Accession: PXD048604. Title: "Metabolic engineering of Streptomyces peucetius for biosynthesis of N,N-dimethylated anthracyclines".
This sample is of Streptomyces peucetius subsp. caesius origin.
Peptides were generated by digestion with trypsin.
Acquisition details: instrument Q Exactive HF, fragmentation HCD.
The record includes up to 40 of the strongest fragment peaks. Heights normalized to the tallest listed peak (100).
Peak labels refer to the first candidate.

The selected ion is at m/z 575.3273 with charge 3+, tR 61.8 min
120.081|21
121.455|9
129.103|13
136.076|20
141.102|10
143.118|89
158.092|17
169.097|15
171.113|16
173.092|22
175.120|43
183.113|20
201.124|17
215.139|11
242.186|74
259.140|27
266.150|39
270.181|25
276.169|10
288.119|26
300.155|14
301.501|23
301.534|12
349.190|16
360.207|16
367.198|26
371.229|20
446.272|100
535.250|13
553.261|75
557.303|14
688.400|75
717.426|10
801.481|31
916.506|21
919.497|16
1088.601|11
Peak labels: 175.120 y1 | 276.169 y2 | 446.272 y4 | 688.400 y6 | 801.481 y7 | 916.506 y8 | 1088.601 y10 | 171.113 b1 | 270.181 b2 | 371.229 b3 | 158.092 y1-NH3 | 259.140 y2-NH3 | 557.303 y5-H2O | 143.118 a1 | 242.186 a2 | 141.102 int. PA-CO | 169.097 int. PA | 173.092 int. AT | 183.113 int. VT-H2O | 201.124 int. VT | 215.139 int. IT | 266.150 int. PPA | 288.119 int. TAD | 300.155 int. ADL | 367.198 int. TPPA | 553.261 int. PPATAD
Best hit: [Carbamidomethyl]-LVTPPATADLLEGITR (90%)
Modified residues: carbamidomethylation on the N-terminus | Formula: C76H130N20O25 | Monoisotopic mass: 1722.9516 Da | Intensity explained: 83% | Cleavages seen: 10 of 15 | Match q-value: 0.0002 | Measured neutral mass: 1722.960 Da